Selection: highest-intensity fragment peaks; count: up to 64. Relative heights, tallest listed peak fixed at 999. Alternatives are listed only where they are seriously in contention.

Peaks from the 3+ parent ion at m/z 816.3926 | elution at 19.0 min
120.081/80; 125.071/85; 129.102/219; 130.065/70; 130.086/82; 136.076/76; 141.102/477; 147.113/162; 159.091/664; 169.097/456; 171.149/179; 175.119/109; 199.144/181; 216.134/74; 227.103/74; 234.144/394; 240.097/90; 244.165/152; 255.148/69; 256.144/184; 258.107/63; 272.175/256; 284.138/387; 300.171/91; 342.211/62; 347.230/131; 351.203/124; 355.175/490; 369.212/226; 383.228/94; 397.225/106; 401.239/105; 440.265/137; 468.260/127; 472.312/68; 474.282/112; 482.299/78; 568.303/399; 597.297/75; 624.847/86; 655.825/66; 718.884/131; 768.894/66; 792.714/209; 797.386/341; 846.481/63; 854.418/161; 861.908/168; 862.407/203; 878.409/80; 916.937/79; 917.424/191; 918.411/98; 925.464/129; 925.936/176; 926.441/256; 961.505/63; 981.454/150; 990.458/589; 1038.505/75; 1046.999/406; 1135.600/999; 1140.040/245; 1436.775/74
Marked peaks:
129.102  y1-H2O
130.086  y1-NH3
136.076  immonium Y
141.102  a2
147.113  y1
159.091  immonium W
169.097  b2
216.134  y2-H2O
227.103  internal PE
234.144  y2
240.097  internal EQ-H2O
256.144  internal PW-CO
258.107  internal EQ
272.175  internal WI-CO
284.138  internal PW
300.171  internal WI
347.230  y3
355.175  b3
397.225  internal PWI
440.265  a4
468.260  b4
597.297  b5
655.825  y10 2+
792.714  y19 3+
797.386  y13 2+
846.481  y7
861.908  y14 2+
862.407  y14 2+ iso1
916.937  y15-H2O 2+
917.424  y15-NH3 2+
925.936  y15 2+
926.441  y15 2+ iso1
961.505  y8
981.454  y16-H2O 2+
990.458  y16 2+
1046.999  y17 2+
1140.040  y18 2+
Putative peptide: APWIEQEGPEYWDRNTQISK 99%
PTMs: none | Formula: C110H159N29O35 | Theoretical neutral mass: 2446.1553 Da | Error: +0.3 ppm | Cleavages seen: 13 of 19 | Precursor neutral mass: 2446.156 Da

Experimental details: The material is from Homo sapiens. Dissociation method: HCD.